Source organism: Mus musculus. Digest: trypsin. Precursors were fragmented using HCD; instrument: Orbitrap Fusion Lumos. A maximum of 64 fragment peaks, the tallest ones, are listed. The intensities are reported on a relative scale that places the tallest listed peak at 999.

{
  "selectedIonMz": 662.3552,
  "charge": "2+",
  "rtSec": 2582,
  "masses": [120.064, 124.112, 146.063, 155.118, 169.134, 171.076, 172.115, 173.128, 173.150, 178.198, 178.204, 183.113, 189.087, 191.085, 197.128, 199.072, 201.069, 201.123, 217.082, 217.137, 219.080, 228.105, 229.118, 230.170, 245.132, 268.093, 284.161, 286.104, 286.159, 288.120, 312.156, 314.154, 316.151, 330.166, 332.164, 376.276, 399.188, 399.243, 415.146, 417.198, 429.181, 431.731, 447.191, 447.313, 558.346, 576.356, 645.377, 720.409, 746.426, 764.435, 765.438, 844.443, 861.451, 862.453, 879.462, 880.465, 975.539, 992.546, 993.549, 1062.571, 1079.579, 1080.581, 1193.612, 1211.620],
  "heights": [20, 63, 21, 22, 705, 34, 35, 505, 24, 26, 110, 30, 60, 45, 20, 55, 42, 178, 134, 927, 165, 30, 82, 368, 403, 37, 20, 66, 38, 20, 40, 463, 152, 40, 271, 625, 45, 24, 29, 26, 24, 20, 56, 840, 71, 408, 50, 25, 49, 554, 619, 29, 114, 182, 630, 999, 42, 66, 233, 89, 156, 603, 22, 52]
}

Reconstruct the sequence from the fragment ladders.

Charge 2+ and m/z 662.3552 put the neutral mass of the precursor at 1322.696 Da.

Reading from the C-terminal end, the y series starts at water plus a proton (19.018):
y1 376.276: +357.258 = K(+229.16)
y2 447.313: +71.037 = A
y3 576.356: +129.043 = E
y5 764.435: +188.079 = a gap (could be G + M, or S + T, in either order)
y6 879.462: +115.027 = D
y7 992.546: +113.084 = L/I
y8 1079.579: +87.033 = S
The gap from the last y ion to the whole peptide (MH+) is 244.12, which corresponds to a gap (could be F + P, or L/I + M, in either order)

In the b series, reading runs from the N-terminus and begins at a proton (1.007):
b2 245.132: +244.125 = a gap (could be F + P, or L/I + M, in either order)
b3 332.164: +87.032 = S

Result: {244.125}SLD{188.079}EAK(tmt), incomplete where a mass is shown. Each L may be isoleucine.

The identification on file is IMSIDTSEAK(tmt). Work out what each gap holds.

- IM: calculated 244.125, observed 244.125
- TS: calculated 188.080, observed 188.079
The peptide's calculated mass is 1322.695 Da.

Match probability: 99%
Explained peaks:
mz,ion
376.276,y1+ +K(tmt)
447.313,y2+ +A
576.356,y3+ +E
764.435,y5+ +TS
879.462,y6+ +D
992.546,y7+ +I
1079.579,y8+ +S
245.132,b2+ +IM
332.164,b3+ +S
558.346,y3-H2O+
645.377,y4-H2O+
746.426,y5-H2O+
861.451,y6-H2O+
314.154,b3-H2O+
217.137,a2+
171.076,internal TS-H2O
173.128,internal SI-CO
183.113,internal SI-H2O
189.087,internal TS
191.085,internal MS-CO
199.072,internal DT-H2O
201.069,internal MS-H2O
201.123,internal SI
217.082,internal DT
219.080,internal MS
229.118,internal ID
288.120,internal SEA
312.156,internal IDT-H2O
316.151,internal SID
330.166,internal IDT
417.198,internal SIDT
447.191,internal MSID
230.170,cleaved tag